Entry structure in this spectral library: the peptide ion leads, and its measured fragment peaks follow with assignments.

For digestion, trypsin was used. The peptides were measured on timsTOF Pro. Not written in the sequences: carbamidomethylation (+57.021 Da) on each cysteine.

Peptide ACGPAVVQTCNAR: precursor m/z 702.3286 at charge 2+
198.017	8	?
226.115	8	internal-GPA
246.154	8	y(2)+
258.090	6	?
269.076	9	?
289.092	5	b(3)+
291.168	7	?
295.177	4	?
315.104	5	?
338.105	5	?
367.233	5	internal-PAVV
368.233	6	?
381.152	4	?
390.144	4	internal-QTC
398.166	6	?
402.112	4	?
415.184	9	?
424.257	5	?
430.200	5	?
431.227	8	?
446.046	7	?
446.172	5	?
457.196	5	?
460.179	5	?
498.220	4	?
500.230	5	?
520.225	5	y(4)+
525.130	7	?
527.201	5	?
528.261	9	?
542.125	7	?
545.233	4	?
546.264	4	?
549.105	8	?
550.766	9	?
557.260	7	?
558.282	13	y(10)++
563.260	6	?
571.320	6	?
577.798	5	y(11)-H2O++
581.166	4	?
585.300	5	?
589.270	5	?
591.284	5	?
593.203	5	?
605.204	6	?
609.344	5	?
621.280	8	y(5)+
630.296	4	?
630.749	6	?
632.233	6	?
636.295	4	?
638.801	5	?
643.859	5	?
644.290	5	?
656.782	5	?
666.825	6	?
670.359	13	?
676.373	5	?
677.304	6	?
678.347	10	?
680.775	6	?
685.190	4	?
685.297	8	?
685.338	5	?
693.318	13	prec-H2O++
695.208	5	?
731.332	7	y(6)-H2O+
731.923	5	?
742.381	5	?
748.306	5	?
749.329	48	y(6)+
752.350	5	?
766.362	4	b(8)-NH3+
831.377	6	y(7)-NH3+
832.447	8	?
848.405	52	y(7)+
851.508	5	?
853.411	6	?
861.319	3	?
901.350	6	?
901.376	6	?
902.372	9	?
930.444	4	y(8)-NH3+
941.403	4	?
947.461	17	y(8)+
973.482	4	?
1012.429	5	?
1055.500	4	?
1101.485	4	?
1106.402	7	?
1112.541	8	?
1116.547	4	?
1172.579	52	y(11)+
1173.629	6	?
1260.478	5	?
1267.496	3	?
1386.632	27	?
1403.561	21	?
1403.654	100	?
Confidence in the match: 99%

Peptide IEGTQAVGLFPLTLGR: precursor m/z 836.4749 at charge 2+
243.131	2	b(2)+
243.140	1	?
287.132	3	internal-GTQ
294.181	1	?
300.153	2	b(3)+
301.152	5	internal-TQA
331.202	1	?
345.211	3	?
345.220	2	y(3)+
358.171	5	internal-GTQA
380.155	4	?
382.196	3	?
383.189	5	b(4)-H2O+
398.167	4	?
401.196	3	b(4)+
401.211	3	?
416.173	6	internal-EGTQ
429.241	2	y(4)-NH3+
435.195	1	?
446.271	7	y(4)+
452.171	1	?
453.174	1	?
469.202	10	?
470.221	1	?
487.211	9	?
489.264	2	?
494.233	4	?
501.270	2	?
511.249	7	b(5)-H2O+
529.258	6	b(5)+
542.256	3	?
551.240	2	?
552.310	1	?
553.297	2	?
554.285	3	?
556.286	2	?
564.274	3	?
565.255	1	?
568.267	10	?
570.324	4	?
572.298	4	a(6)+
576.284	1	?
582.280	8	b(6)-H2O+
583.301	2	?
586.281	4	?
587.283	5	?
600.296	14	b(6)+
610.323	1	?
616.341	1	?
626.292	1	?
627.353	4	?
639.379	2	y(6)-NH3+
643.301	2	?
646.312	3	?
653.356	2	?
654.339	4	?
656.310	3	?
656.406	58	y(6)+
656.432	2	?
671.364	2	a(7)+
681.346	10	b(7)-H2O+
699.365	11	b(7)+
701.368	3	?
738.373	3	b(8)-H2O+
743.113	2	?
756.392	6	b(8)+
770.406	2	?
775.409	2	?
803.472	45	y(7)+
805.506	2	?
818.460	2	?
824.443	1	?
826.931	1	?
841.478	1	a(9)+
851.457	3	b(9)-H2O+
869.467	8	b(9)+
903.462	1	?
916.559	18	y(8)+
916.591	1	?
919.428	1	?
956.557	2	y(9)-NH3+
973.577	100	y(9)+
973.612	5	?
973.689	1	?
998.518	1	b(10)-H2O+
1006.452	1	?
1072.646	45	y(10)+
1072.685	2	?
1143.680	26	y(11)+
1146.688	3	?
1271.742	11	y(12)+
1411.802	3	y(14)-H2O+
1417.641	3	?
1428.796	2	?
1429.817	4	y(14)+
1431.204	4	?
1439.709	2	?
1636.907	6	?
1653.927	7	?
1671.930	10	prec+
Confidence in the match: 99%

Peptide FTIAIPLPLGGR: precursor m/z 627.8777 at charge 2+
262.163	1	?
286.173	3	internal-TIA
294.115	1	?
332.194	1	?
344.192	5	b(3)-H2O+
345.217	1	?
362.205	8	b(3)+
365.193	1	?
366.220	1	?
405.250	2	?
415.235	2	b(4)-H2O+
432.137	1	?
433.240	9	b(4)+
439.269	3	?
445.274	1	?
475.700	1	?
482.270	3	y(5)-NH3+
499.296	5	y(5)+
530.289	2	?
561.707	1	?
570.262	1	?
590.815	1	?
594.278	1	?
612.372	2	y(6)+
692.409	4	y(7)-NH3+
709.431	100	y(7)+
748.809	1	?
822.513	16	y(8)+
822.548	1	?
893.549	18	y(9)+
893.579	3	?
1006.641	2	y(10)+
Confidence in the match: 99%